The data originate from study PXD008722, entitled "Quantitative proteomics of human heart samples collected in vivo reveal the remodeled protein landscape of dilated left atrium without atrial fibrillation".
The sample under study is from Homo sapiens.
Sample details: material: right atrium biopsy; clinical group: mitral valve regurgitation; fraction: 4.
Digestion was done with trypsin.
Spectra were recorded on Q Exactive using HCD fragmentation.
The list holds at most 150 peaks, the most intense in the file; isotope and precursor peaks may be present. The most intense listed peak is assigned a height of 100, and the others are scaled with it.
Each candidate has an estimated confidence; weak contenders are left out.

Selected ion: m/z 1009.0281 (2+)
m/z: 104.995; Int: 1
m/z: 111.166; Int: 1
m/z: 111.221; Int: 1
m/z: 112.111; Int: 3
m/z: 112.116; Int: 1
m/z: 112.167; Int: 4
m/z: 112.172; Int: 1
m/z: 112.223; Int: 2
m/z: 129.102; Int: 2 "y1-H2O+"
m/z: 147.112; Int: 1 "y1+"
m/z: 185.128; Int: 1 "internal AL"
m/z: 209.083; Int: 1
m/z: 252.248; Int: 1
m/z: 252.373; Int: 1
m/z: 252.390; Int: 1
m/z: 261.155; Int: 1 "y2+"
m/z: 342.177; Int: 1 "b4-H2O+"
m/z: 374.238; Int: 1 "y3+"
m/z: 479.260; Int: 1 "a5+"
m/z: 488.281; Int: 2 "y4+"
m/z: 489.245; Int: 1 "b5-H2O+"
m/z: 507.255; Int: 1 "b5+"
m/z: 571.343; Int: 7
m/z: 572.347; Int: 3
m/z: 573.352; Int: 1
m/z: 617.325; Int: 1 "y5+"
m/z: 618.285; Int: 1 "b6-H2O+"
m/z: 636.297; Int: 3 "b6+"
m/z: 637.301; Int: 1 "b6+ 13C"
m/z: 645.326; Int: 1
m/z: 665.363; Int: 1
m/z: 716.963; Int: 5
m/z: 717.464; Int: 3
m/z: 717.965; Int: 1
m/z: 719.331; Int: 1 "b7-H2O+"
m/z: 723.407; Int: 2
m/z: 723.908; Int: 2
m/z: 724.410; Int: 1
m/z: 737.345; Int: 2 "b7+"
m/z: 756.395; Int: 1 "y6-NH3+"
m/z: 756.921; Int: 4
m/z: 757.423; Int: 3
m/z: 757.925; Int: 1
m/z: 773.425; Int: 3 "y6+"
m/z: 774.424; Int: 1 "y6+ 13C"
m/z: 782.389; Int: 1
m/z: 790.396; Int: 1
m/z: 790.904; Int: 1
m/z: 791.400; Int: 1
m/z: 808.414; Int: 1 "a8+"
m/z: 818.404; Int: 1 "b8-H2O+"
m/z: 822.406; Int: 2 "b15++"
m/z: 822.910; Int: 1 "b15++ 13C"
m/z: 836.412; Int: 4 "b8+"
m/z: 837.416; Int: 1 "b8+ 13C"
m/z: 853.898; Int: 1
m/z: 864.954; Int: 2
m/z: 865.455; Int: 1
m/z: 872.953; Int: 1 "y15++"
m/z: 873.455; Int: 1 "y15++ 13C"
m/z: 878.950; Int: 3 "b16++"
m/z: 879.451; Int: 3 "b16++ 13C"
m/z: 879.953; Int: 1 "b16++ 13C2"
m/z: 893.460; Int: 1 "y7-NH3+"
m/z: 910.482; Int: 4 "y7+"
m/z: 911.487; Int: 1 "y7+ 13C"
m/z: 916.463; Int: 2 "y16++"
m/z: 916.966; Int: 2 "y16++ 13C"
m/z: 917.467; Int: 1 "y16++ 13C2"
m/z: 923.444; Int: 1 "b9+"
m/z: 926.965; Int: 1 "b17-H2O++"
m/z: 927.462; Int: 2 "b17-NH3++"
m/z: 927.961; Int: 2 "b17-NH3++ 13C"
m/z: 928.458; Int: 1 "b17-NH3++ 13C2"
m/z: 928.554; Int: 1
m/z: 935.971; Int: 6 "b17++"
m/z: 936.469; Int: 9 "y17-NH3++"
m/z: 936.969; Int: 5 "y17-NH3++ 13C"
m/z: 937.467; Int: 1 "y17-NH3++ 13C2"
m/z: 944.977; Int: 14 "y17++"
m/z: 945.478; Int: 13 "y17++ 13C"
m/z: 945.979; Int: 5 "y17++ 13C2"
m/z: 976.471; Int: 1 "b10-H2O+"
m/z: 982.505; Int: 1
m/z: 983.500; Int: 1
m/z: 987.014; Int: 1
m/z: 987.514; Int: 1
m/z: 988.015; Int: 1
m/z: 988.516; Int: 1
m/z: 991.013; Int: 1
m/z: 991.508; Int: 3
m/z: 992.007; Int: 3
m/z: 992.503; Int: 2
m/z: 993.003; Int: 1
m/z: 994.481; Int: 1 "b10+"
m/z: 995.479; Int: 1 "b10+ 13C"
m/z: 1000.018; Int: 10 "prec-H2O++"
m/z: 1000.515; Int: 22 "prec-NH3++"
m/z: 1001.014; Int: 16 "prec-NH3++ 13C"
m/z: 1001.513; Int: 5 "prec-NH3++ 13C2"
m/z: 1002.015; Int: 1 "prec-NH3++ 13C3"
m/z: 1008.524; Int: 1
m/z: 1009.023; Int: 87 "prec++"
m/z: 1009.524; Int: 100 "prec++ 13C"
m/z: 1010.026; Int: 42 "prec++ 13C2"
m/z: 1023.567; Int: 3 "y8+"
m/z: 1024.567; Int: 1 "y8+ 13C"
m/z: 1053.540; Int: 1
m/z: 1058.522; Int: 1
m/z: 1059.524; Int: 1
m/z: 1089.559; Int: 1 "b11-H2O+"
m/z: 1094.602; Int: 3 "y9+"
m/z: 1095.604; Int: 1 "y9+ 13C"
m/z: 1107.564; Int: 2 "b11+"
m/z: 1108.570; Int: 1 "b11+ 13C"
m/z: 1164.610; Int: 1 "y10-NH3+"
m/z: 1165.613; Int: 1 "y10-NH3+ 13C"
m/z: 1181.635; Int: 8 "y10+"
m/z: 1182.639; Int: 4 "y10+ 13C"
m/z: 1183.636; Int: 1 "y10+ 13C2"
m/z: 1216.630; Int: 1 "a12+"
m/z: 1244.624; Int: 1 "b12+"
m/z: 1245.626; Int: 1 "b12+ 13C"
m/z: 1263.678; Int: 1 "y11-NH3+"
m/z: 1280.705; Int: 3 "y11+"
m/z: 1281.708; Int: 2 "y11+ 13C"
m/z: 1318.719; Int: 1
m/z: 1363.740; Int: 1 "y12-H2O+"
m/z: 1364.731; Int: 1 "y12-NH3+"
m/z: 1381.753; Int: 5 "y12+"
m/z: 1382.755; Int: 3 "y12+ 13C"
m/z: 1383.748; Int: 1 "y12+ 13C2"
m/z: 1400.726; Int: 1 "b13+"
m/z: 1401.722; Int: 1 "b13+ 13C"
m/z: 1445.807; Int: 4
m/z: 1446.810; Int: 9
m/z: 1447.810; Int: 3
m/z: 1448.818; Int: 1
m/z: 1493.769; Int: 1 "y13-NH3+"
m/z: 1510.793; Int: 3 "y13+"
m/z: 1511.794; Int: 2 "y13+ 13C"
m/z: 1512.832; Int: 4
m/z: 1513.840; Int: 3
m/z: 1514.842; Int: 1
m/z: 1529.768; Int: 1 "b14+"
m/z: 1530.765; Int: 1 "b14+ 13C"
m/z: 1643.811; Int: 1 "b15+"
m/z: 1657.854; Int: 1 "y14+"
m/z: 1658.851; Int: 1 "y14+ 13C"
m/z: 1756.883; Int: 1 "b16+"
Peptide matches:
1. KGSSFQ[Deamidated]TVSALHRENLNK 0.99
Elemental formula: C86H141N27O29
Mass error: +1.4 ppm
Cleavages seen: 17 of 17
Precursor neutral mass: 2016.042 Da